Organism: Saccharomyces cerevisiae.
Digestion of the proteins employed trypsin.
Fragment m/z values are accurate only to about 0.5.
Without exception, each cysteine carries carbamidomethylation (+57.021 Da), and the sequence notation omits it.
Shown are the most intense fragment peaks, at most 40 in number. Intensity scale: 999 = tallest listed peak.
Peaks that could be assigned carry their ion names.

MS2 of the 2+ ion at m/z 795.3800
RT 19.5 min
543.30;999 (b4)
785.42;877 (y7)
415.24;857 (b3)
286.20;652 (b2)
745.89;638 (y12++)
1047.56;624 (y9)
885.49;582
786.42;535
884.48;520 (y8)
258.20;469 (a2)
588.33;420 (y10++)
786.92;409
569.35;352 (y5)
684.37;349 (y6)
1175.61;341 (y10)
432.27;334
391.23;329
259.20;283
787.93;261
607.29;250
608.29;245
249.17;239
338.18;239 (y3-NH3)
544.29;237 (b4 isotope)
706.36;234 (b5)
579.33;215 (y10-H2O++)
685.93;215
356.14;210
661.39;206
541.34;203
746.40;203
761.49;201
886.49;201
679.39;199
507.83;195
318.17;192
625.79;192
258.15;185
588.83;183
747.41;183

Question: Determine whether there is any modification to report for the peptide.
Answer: No modification to report.

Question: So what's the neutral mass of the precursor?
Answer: By the relation M = (m/z − 1.00728) × 2, M is 1588.745 Da.

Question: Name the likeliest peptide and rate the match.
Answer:
1) VWEQYVTDTLQHA: 0.99

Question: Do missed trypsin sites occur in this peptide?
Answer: None were missed.

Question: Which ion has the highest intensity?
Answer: The peak at m/z 543.30 is the ion b4, which here means the first 4 residues (VWEQ), charge 1+.